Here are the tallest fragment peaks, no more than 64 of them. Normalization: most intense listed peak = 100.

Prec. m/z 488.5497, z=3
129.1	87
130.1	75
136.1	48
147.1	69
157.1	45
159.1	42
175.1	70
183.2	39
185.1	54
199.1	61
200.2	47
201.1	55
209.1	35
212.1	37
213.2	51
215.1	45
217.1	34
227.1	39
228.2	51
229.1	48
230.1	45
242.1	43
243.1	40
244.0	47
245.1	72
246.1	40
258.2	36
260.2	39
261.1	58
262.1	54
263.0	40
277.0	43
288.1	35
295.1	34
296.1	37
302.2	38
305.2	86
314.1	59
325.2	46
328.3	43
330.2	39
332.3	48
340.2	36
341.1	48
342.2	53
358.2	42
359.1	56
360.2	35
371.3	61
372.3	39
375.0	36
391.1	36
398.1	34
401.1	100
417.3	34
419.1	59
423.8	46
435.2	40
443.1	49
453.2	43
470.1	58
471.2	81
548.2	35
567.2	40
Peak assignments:
- y1, 147.1
- b1, 199.1
- b2, 314.1
- b6++, 398.1
- b3, 401.1
Candidates:
1. (+42.01)-RDSKVS(+79.97)SSSSSSK	long shot
2. (+42.01)-RDSKVSSSS(+79.97)SSSK	long shot
3. RDSKVSSSSSSS(+79.97)K(+42.01)	long shot
4. (+42.01)-RDS(+79.97)KVSSSSSSSK	long shot
Neutral mass: 1462.627 Da

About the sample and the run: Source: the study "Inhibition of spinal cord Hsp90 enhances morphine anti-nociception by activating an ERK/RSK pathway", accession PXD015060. Species: Mus musculus. Experimental condition: material: spinal cord lysate; extract: SDS-PAGE gel slice, in-gel trypsin digest. MS used: Orbitrap Fusion Lumos. MS2 resolution: low (0.5 m/z tolerance).